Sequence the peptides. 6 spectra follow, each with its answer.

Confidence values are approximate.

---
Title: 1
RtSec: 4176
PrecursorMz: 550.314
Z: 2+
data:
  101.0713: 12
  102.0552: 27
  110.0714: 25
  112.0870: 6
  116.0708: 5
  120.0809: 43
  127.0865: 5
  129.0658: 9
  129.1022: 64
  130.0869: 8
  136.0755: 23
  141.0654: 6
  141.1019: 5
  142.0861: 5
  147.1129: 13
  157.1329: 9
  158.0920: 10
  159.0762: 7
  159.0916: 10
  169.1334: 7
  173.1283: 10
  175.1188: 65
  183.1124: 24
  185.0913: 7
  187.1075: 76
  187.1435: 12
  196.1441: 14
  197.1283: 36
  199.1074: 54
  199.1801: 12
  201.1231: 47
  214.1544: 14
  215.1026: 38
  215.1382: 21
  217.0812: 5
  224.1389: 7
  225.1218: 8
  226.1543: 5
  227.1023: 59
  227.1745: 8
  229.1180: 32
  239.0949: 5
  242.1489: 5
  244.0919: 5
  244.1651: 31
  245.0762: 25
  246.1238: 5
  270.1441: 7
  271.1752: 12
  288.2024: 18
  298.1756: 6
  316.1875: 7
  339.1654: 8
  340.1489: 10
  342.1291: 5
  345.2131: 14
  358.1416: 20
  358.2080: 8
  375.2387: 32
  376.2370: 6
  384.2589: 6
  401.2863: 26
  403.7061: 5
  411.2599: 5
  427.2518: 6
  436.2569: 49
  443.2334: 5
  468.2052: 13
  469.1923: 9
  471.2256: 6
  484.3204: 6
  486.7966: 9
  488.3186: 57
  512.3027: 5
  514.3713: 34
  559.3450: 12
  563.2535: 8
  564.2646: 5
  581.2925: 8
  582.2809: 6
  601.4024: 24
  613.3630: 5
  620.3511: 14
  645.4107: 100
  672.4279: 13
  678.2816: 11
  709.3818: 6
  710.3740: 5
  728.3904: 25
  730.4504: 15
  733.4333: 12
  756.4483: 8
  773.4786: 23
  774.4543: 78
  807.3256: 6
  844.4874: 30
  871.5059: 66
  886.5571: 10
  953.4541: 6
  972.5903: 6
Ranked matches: {"LDPEMILLR": "99%"}
PTMs: none
Chemical formula: C49H86N12O14S
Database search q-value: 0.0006
Identified fragments:
175.1188	y1
288.2024	y2
401.2863	y3
514.3713	y4
645.4107	y5
774.4543	y6
871.5059	y7
436.2569	y7 2+
229.1180	b2
158.0920	y1-NH3
271.1752	y2-NH3
384.2589	y3-NH3
756.4483	y6-H2O
427.2518	y7-H2O 2+
201.1231	a2
298.1756	a3
342.1291	int(DPE)
358.1416	int(PEM)
471.2256	int(PEMI)
102.0552	immonium E
112.0870	immonium R-NH3

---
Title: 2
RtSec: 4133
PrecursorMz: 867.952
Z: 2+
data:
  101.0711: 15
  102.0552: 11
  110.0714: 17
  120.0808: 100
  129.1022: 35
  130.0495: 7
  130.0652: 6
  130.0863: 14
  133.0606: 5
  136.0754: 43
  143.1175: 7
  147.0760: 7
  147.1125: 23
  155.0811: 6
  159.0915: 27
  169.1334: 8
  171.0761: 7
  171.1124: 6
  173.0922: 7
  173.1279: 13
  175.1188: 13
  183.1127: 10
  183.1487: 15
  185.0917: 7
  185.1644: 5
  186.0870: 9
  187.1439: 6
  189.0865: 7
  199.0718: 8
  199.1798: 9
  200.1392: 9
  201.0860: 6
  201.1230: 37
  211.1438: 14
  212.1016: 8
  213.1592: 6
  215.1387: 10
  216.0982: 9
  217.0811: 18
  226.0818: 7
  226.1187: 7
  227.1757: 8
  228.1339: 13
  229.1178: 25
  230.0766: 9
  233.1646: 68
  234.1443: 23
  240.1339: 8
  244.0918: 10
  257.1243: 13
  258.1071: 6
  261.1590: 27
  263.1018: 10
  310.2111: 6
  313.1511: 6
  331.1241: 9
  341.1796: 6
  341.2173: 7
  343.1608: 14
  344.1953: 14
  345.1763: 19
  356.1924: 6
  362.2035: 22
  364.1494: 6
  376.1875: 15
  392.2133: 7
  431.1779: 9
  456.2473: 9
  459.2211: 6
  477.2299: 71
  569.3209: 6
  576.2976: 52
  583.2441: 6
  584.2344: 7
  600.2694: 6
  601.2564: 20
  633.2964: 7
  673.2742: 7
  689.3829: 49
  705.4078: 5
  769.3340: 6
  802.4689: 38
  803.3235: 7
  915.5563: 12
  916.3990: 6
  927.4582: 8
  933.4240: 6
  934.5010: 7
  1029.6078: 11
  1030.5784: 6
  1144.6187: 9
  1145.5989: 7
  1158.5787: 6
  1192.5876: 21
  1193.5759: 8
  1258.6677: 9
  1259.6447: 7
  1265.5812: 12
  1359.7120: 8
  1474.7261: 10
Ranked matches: {"LFDTNDNLLLVDQSK": "99%"}
PTMs: none
Chemical formula: C76H123N19O27
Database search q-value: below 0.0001
Identified fragments:
147.1125	y1
234.1443	y2
362.2035	y3
576.2976	y5
689.3829	y6
802.4689	y7
915.5563	y8
1144.6187	y10
1359.7120	y12
1474.7261	y13
261.1590	b2
376.1875	b3
477.2299	b4
933.4240	b8
1258.6677	b11
129.1022	y1-H2O
130.0863	y1-NH3
344.1953	y3-H2O
345.1763	y3-NH3
459.2211	b4-H2O
803.3235	b7-NH3
916.3990	b8-NH3
233.1646	a2
185.1644	int(LV-CO)
189.0865	int(DT-CO)
199.0718	int(DT-H2O)
199.1798	int(LL-CO)
200.1392	int(NL-CO)
213.1592	int(LV)
216.0982	int(TN)
217.0811	int(DT)
227.1757	int(LL)
228.1339	int(NL)
230.0766	int(ND)
244.0918	int(DQ)
263.1018	int(FD)
331.1241	int(DTN)
341.2173	int(NLL)
343.1608	int(DNL)
364.1494	int(FDT)
456.2473	int(DNLL)
101.0711	immonium Q
120.0808	immonium F

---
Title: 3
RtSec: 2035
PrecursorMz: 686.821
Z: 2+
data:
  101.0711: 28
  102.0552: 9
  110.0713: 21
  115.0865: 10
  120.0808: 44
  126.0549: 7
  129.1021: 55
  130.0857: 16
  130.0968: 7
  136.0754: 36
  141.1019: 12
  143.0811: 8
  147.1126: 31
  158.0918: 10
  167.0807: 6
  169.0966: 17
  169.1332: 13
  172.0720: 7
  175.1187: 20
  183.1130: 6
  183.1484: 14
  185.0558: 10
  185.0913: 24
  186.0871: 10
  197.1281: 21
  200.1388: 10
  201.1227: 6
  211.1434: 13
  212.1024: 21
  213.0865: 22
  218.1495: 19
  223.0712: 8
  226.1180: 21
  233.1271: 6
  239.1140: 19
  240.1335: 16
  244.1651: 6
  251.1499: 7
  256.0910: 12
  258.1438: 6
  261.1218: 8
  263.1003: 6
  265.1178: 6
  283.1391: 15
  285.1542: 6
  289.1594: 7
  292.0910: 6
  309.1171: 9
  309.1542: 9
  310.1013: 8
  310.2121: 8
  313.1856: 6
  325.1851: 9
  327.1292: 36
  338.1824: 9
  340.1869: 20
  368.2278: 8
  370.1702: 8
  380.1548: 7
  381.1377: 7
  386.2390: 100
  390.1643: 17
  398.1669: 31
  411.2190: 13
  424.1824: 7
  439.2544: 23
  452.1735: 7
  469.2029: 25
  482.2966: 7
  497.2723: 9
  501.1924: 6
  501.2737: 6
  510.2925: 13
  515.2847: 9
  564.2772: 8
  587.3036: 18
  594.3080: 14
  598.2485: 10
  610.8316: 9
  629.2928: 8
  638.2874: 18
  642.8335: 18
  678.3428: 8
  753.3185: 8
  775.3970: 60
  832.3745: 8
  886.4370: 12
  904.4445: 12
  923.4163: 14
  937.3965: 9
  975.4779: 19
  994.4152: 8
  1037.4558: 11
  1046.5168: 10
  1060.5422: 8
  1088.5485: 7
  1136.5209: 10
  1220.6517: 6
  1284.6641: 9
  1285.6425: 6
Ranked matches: {"DPNAAEPYEPAAK": "99%"}
PTMs: none
Chemical formula: C60H89N15O22
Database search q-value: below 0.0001
Identified fragments:
147.1126	y1
218.1495	y2
386.2390	y4
515.2847	y5
678.3428	y6
775.3970	y7
904.4445	y8
975.4779	y9
1046.5168	y10
213.0865	b2
327.1292	b3
398.1669	b4
469.2029	b5
598.2485	b6
129.1021	y1-H2O
130.0857	y1-NH3
200.1388	y2-H2O
201.1227	y2-NH3
368.2278	y4-H2O
497.2723	y5-H2O
886.4370	y8-H2O
309.1171	b3-H2O
310.1013	b3-NH3
380.1548	b4-H2O
381.1377	b4-NH3
452.1735	b5-NH3
185.0913	a2
370.1702	a4
240.1335	int(PAA)
283.1391	int(PNA)
390.1643	int(EPY)
629.2928	int(PYEPAA)
102.0552	immonium E
136.0754	immonium Y

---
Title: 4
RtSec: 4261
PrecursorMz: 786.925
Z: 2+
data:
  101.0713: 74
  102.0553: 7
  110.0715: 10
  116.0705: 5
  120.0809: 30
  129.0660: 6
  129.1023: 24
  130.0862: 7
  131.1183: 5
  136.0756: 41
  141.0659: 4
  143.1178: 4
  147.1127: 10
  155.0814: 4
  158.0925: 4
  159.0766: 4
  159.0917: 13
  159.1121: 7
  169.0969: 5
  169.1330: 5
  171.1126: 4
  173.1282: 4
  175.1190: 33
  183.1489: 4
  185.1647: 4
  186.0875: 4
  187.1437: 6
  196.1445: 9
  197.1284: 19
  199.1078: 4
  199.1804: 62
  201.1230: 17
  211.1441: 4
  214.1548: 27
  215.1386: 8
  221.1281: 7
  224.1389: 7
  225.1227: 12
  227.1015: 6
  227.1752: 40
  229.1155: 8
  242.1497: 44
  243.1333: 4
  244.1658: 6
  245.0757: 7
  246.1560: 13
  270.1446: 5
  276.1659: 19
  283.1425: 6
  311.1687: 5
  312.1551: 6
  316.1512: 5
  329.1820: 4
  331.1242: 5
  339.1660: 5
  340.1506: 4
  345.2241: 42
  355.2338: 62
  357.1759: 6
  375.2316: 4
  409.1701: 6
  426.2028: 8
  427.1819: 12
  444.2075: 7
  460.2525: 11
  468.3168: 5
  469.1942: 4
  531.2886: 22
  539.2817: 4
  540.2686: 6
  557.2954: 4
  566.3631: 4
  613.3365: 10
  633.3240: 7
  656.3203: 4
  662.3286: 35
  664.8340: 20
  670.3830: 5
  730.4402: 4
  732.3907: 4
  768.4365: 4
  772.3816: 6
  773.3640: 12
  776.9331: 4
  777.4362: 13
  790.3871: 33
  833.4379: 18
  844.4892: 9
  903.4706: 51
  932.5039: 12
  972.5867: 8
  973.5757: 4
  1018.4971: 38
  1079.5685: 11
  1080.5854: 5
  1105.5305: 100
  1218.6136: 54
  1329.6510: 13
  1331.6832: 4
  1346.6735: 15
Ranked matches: {"LLQLSDLQMADVAR": "99%"}
PTMs: none
Chemical formula: C67H117N19O22S
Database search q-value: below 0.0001
Identified fragments:
175.1190	y1
246.1560	y2
345.2241	y3
460.2525	y4
531.2886	y5
662.3286	y6
790.3871	y7
903.4706	y8
1018.4971	y9
1105.5305	y10
1218.6136	y11
1346.6735	y12
227.1752	b2
355.2338	b3
468.3168	b4
670.3830	b6
158.0925	y1-NH3
772.3816	y7-H2O
773.3640	y7-NH3
1329.6510	y12-NH3
664.8340	y12-H2O 2+
199.1804	a2
143.1178	int(VA-CO)
171.1126	int(VA)
173.1282	int(LS-CO)
201.1230	int(LS)
214.1548	int(LQ-CO)
242.1497	int(LQ)
311.1687	int(QLS-H2O)
316.1512	int(LSD)
329.1820	int(QLS)
357.1759	int(DLQ)
444.2075	int(QLSD)
101.0713	immonium Q

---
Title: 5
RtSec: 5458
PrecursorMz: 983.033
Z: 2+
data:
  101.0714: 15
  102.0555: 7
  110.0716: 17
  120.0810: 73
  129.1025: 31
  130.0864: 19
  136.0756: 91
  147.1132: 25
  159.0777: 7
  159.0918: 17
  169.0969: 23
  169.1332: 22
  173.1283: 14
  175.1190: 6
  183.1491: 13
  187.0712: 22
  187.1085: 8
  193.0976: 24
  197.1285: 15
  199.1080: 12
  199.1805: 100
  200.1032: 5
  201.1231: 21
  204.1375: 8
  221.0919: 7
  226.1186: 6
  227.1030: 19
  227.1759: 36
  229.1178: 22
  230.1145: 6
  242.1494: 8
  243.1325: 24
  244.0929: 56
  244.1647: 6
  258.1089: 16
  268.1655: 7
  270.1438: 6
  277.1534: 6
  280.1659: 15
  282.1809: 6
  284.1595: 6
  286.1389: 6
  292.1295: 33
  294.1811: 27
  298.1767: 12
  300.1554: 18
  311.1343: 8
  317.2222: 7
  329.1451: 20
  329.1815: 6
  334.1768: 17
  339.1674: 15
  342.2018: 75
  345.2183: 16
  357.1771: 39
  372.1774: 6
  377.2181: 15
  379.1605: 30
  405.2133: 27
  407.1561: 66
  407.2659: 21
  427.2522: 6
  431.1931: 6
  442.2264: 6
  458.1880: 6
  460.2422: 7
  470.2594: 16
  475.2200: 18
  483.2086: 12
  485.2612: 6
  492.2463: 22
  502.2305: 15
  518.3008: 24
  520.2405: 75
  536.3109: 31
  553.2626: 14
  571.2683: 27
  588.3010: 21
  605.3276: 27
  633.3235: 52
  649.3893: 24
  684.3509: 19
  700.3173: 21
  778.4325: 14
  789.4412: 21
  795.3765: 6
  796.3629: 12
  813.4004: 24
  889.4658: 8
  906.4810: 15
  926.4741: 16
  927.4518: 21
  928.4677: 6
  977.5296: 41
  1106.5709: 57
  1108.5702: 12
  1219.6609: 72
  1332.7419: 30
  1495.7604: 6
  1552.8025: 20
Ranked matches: {"LIDAGYIIEAQELELFK": "99%"}
PTMs: none
Chemical formula: C92H145N19O28
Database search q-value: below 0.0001
Identified fragments:
147.1132	y1
294.1811	y2
407.2659	y3
536.3109	y4
649.3893	y5
778.4325	y6
906.4810	y7
977.5296	y8
1106.5709	y9
1219.6609	y10
1332.7419	y11
1552.8025	y13
926.4741	y16 2+
227.1759	b2
342.2018	b3
470.2594	b5
633.3235	b6
129.1025	y1-H2O
130.0864	y1-NH3
277.1534	y2-NH3
518.3008	y4-H2O
889.4658	y7-NH3
199.1805	a2
605.3276	a6
159.0777	int(DA-CO)
187.0712	int(DA)
193.0976	int(GY-CO)
200.1032	int(AQ)
201.1231	int(ID-CO)
221.0919	int(GY)
229.1178	int(ID)
230.1145	int(QE-CO)
243.1325	int(IE)
244.0929	int(DAG)
258.1089	int(QE)
292.1295	int(AGY)
300.1554	int(IDA)
311.1343	int(EAQ-H2O)
329.1451	int(EAQ)
334.1768	int(GYI)
357.1771	int(IDAG)
372.1774	int(ELE)
405.2133	int(AGYI)
407.1561	int(DAGY)
427.2522	int(IIEA)
442.2264	int(IEAQ)
458.1880	int(EAQE)
485.2612	int(ELEL)
101.0714	immonium Q
102.0555	immonium E
120.0810	immonium F
136.0756	immonium Y

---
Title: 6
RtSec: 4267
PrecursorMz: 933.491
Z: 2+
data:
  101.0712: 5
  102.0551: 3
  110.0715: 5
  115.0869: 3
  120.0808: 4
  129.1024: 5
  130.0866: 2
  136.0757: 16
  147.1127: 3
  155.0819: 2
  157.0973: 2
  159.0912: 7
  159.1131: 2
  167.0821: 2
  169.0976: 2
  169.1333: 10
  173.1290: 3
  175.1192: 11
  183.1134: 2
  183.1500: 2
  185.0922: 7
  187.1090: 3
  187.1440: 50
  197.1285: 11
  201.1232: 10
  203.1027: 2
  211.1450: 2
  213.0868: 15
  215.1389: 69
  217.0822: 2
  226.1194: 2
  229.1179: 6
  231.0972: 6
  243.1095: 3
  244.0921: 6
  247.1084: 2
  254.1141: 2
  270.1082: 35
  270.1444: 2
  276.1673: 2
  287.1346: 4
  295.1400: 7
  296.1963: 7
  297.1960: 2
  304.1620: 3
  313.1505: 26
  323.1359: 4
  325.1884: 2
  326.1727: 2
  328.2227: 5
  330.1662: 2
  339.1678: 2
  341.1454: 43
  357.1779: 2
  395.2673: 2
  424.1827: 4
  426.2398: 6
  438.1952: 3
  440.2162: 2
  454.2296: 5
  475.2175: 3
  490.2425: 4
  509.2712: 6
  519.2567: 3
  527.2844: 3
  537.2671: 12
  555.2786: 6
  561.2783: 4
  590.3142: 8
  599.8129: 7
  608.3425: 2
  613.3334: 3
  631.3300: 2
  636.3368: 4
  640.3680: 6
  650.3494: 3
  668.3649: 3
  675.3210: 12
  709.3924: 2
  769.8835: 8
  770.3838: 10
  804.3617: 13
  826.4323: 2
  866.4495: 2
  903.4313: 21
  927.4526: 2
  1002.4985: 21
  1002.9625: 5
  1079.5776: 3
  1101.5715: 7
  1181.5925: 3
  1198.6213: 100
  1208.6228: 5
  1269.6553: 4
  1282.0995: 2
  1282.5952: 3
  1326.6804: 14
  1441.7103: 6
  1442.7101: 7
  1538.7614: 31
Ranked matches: {"TLLPDGAPVVVENAWER": "99%"}
PTMs: none
Chemical formula: C84H132N22O26
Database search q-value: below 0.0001
Identified fragments:
175.1192	y1
304.1620	y2
490.2425	y3
561.2783	y4
675.3210	y5
804.3617	y6
903.4313	y7
1002.4985	y8
1101.5715	y9
1198.6213	y10
599.8129	y10 2+
1269.6553	y11
1326.6804	y12
1441.7103	y13
1538.7614	y14
769.8835	y14 2+
826.4323	y15 2+
215.1389	b2
328.2227	b3
668.3649	b7
287.1346	y2-NH3
1181.5925	y10-NH3
197.1285	b2-H2O
650.3494	b7-H2O
187.1440	a2
640.3680	a7
169.0976	int(AP)
183.1500	int(LP-CO)
185.0922	int(PD-CO)
201.1232	int(VE-CO)
211.1450	int(LP)
213.0868	int(PD)
226.1194	int(GAP)
229.1179	int(VE)
244.0921	int(EN)
270.1082	int(PDG)
296.1963	int(PVV)
325.1884	int(GAPV)
326.1727	int(LPD)
341.1454	int(PDGA)
395.2673	int(PVVV)
438.1952	int(PDGAP)
537.2671	int(PDGAPV)
102.0551	immonium E
159.0912	immonium W
770.3838	y14 2+ M+1
1442.7101	y13 M+1

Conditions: Organism: Drosophila melanogaster. The protein sample was treated with trypsin for digestion. Fragmentation: HCD; instrument: Q Exactive.